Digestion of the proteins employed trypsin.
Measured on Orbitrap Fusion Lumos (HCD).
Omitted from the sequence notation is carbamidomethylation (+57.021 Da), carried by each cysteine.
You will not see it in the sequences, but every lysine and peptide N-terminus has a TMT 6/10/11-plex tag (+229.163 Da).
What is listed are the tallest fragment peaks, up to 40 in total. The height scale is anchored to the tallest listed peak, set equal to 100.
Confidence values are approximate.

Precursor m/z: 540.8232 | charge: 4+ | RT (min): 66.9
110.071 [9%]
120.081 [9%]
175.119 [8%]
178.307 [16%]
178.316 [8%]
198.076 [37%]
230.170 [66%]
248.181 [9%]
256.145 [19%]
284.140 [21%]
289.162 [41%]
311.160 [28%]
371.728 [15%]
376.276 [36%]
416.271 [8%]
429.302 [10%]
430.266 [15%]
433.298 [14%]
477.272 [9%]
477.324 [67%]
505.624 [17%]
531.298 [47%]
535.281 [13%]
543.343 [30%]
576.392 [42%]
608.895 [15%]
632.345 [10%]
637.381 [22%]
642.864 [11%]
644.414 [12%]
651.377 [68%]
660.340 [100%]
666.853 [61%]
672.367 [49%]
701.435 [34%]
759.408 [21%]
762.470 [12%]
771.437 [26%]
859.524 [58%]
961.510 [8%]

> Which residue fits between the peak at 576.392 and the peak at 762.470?
The two peaks differ by 186.078; this matches tryptophan (W), residue mass 186.079.

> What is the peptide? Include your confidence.
SVDEVNAKPWVTK (99%)

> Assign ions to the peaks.
660.340 = b4, 651.377 = b8++, 477.324 = y2, 230.170 = whole tag, 859.524 = y5, 531.298 = b3, 576.392 = y3, 376.276 = y1, 701.435 = y8++, 543.343 = internal-NAK, 284.140 = internal-PW, 759.408 = b5, 256.145 = internal-PW-CO, 430.266 = y5++, 608.895 = y6++, 644.414 = y7++, 762.470 = y4, 642.864 = b8-NH3++, 429.302 = internal-AK, 632.345 = a4, 416.271 = b2